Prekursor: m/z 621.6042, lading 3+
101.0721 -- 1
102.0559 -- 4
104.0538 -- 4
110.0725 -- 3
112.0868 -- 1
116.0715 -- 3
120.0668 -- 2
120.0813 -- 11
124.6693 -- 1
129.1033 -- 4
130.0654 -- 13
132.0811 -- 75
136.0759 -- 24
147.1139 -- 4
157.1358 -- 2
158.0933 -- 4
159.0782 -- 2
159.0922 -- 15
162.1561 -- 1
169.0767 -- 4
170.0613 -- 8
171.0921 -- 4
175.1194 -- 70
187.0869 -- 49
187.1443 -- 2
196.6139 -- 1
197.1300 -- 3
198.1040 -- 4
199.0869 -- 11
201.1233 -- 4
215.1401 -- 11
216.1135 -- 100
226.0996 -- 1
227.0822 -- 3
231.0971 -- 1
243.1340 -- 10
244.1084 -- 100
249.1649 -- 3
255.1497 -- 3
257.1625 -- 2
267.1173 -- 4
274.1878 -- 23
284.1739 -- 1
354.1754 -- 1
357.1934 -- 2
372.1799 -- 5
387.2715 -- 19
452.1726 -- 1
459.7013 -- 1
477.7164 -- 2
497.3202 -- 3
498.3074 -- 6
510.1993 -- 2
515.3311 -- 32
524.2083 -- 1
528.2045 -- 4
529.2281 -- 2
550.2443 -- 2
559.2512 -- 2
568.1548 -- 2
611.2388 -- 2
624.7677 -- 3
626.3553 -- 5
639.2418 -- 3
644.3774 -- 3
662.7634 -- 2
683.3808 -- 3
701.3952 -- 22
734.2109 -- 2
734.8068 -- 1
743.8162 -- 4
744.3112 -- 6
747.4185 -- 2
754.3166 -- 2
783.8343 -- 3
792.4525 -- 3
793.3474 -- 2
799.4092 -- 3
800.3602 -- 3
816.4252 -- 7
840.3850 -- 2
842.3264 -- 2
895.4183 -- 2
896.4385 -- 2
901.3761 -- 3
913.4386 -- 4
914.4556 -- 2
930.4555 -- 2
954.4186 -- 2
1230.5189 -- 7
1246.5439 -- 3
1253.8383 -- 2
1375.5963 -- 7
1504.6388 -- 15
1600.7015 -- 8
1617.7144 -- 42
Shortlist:
1) GWLEEMYNDGEQLVR + an aluminium ion in place of three protons (+23.958 Da) (site open): 0.90
Source protein: Sporulation-control protein spo0M (spo0M, P71088)
Marked peaks: a2 = 216.1135; b2 = 244.1084; y1 = 175.1194; y4 = 515.3311; immonium Y = 136.0759; y2 = 274.1878; y6 = 701.3952; y3 = 387.2715; immonium W = 159.0922; int(LE-28) = 215.1401; int(LE) = 243.1340; y10-18 = 1230.5189; y4-17 = 498.3074; int(LEE) = 372.1799; y1-17 = 158.0933; immonium M = 104.0538; immonium E = 102.0559; y4-18 = 497.3202; y5 = 644.3774; y10(2+) = 624.7677; y6-18 = 683.3808; y2-17 = 257.1625; y9(2+) = 559.2512; y8(2+) = 477.7164; y9-18(2+) = 550.2443; y8 = 954.4186; y7 = 840.3850; b3 = 357.1934; b2-18 = 226.0996; immonium Q = 101.0721; immonium R-17 = 112.0868

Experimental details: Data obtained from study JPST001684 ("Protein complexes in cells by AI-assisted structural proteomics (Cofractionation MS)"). organism=Bacillus subtilis subsp. subtilis str. 168. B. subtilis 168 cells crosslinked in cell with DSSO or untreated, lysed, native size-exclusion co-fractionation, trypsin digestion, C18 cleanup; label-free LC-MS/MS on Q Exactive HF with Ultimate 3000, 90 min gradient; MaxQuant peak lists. Enzymatic digestion was performed using trypsin.